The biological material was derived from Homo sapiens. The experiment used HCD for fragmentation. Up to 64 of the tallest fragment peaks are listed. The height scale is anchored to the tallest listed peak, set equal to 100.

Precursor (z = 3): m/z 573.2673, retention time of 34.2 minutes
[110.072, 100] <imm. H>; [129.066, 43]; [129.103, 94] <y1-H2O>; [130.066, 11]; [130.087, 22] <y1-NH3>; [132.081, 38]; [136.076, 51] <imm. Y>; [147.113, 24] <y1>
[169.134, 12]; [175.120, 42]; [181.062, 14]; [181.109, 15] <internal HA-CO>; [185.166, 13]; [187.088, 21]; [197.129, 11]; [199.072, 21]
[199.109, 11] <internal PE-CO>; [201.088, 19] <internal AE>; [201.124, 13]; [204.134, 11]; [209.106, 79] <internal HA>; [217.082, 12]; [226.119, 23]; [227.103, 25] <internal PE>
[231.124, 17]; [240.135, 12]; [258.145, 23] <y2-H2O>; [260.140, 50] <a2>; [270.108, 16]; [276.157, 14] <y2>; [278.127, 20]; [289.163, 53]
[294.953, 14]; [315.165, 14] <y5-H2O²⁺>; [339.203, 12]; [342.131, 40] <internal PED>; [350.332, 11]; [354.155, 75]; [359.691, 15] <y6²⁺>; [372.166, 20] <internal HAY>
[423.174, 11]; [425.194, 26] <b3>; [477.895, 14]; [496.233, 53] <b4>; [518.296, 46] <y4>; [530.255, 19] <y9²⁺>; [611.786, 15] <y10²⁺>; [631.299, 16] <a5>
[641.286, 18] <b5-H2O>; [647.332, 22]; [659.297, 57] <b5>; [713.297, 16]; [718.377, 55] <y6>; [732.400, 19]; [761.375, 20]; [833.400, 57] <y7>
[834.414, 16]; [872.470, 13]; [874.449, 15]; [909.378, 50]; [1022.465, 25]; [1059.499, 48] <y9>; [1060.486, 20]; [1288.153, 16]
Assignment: TWHAYPEDAENKEK 0.99
Calculated monoisotopic mass: 1716.7744 Da | Bonds covered: 8 of 13 | Source protein: Chromobox protein homolog 5 (CBX5, P45973) | Organism: Homo sapiens | Observed mass: 1716.780 Da | Stretches of unproven order: T1-H3, P6-E7, A9-E10, N11-K12